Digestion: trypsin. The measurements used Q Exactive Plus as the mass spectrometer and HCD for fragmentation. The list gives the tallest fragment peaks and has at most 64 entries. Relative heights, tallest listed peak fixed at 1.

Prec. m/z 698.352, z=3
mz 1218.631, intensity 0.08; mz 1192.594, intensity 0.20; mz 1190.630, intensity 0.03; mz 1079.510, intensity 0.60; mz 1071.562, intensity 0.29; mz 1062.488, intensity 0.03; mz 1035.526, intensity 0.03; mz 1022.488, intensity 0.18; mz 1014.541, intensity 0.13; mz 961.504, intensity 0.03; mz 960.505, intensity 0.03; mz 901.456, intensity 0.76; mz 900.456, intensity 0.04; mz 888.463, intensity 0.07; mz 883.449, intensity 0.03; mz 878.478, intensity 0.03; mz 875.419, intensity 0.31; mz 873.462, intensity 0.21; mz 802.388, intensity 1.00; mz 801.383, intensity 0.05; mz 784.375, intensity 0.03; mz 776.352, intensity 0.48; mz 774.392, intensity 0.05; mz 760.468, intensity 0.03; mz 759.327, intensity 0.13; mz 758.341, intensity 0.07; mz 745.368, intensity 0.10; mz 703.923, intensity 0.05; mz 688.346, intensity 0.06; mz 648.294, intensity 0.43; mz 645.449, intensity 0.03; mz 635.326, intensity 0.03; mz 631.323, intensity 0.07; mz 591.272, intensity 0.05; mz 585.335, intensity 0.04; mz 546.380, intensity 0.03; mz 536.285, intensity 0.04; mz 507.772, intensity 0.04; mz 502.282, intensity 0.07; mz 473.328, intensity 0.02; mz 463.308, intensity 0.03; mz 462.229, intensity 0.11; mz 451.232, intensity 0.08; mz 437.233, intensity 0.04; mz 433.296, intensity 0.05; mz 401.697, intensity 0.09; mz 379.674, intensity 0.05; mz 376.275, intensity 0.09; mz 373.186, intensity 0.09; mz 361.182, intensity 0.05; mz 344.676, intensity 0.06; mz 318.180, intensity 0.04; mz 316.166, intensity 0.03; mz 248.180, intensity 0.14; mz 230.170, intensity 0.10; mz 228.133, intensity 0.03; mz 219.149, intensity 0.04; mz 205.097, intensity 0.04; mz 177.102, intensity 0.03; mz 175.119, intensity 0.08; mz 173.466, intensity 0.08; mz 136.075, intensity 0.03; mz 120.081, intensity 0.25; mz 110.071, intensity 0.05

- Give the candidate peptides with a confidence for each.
  [TMT6plex]-SGQEGGGVLGFVQGETGER, very strong

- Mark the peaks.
  802.388 b7 | 901.456 b8 | 1079.510 y10 | 776.352 y7 | 648.294 y6 | 875.419 y8 | 1071.562 b10 | 120.081 F immonium | 873.462 a8 | 1192.594 y11 | 1022.488 y9 | 759.327 y7-NH3 | 1014.541 b9 | 462.229 y4 | 745.368 b6 | 230.170 intact tag | 1218.631 b11 | 175.119 y1 | 631.323 b4 | 758.341 y7-H2O | 502.282 b3 | 688.346 b5 | 774.392 a7 | 361.182 y3 | 591.272 y5 | 379.674 y7-H2O²⁺ | 205.097 GF internal | 318.180 LGF internal | 784.375 b7-H2O | 1062.488 y10-NH3 | 1190.630 a11 | 177.102 GF-CO internal | 228.133 VQ internal | 883.449 b8-H2O

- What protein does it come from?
  Uncharacterized protein (CTHT_0010920, G0S0R0, Chaetomium thermophilum), residues 500 to 518.

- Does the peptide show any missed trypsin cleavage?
  There are none.